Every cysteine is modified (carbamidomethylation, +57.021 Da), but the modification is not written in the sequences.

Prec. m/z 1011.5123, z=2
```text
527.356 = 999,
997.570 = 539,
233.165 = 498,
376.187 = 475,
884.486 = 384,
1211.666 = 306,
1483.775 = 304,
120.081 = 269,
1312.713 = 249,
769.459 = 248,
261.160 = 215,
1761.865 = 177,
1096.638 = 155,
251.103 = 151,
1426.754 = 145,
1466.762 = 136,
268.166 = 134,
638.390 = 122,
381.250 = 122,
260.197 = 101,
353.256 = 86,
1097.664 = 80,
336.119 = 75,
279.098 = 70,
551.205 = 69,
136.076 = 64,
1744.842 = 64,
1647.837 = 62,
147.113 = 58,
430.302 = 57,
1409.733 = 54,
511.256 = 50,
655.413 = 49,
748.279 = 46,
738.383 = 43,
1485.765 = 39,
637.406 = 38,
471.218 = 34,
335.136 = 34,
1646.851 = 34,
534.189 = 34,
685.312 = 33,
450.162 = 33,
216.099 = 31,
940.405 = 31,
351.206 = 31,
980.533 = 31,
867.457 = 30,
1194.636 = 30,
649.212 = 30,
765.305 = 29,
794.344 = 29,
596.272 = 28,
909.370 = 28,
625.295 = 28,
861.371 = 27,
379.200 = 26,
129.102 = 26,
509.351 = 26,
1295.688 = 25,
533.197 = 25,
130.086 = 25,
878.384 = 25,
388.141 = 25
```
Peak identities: y(1) (147.113); y(2) (260.197); y(4) (430.302); y(5) (527.356); y(6) (655.413); y(7) (769.459); y(8) (884.486); y(9) (997.570); y(10) (1096.638); y(11) (1211.666); y(12) (1312.713); y(13) (1426.754); y(14) (1483.775); y(15) (1646.851); y(16) (1761.865); b(2) (261.160); b(3) (376.187); b(5) (596.272); y(1)-H2O (129.102); y(1)-NH3 (130.086); y(6)-NH3 (638.390); y(8)-NH3 (867.457); y(11)-NH3 (1194.636); y(12)-NH3 (1295.688); y(13)-NH3 (1409.733); y(14)-NH3 (1466.762); b(7)-NH3 (794.344); b(8)-NH3 (909.370); a(2) (233.165); int(NT) (216.099); int(DY-CO) (251.103); int(PGL) (268.166); int(DY) (279.098); int(YGN) (335.136); int(DYG) (336.119); int(PGLI) (381.250); int(DYGN) (450.162); int(LDNQ) (471.218); F immonium (120.081); Y immonium (136.076)
Assignment: FIDYGNTDVLDNQPGLIK
Match confidence: fair, 65%
Not ruled out: FIDYGNTDVLDNQPGLLK, speculative, 35%
Precursor neutral mass: 2021.010 Da

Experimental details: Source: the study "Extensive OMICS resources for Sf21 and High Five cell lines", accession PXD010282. Organisms in this study: Spodoptera frugiperda and Trichoplusia ni. Sample conditions: strain: High Five; material: cells; extract: tryptic peptides, high pH reversed-phase prefractionated; method: MaxQuant Andromeda peak list, HCD FTMS. The sample was digested using trypsin. Fragment m/z values are singly charged equivalents where a charge could be assigned, and as recorded otherwise.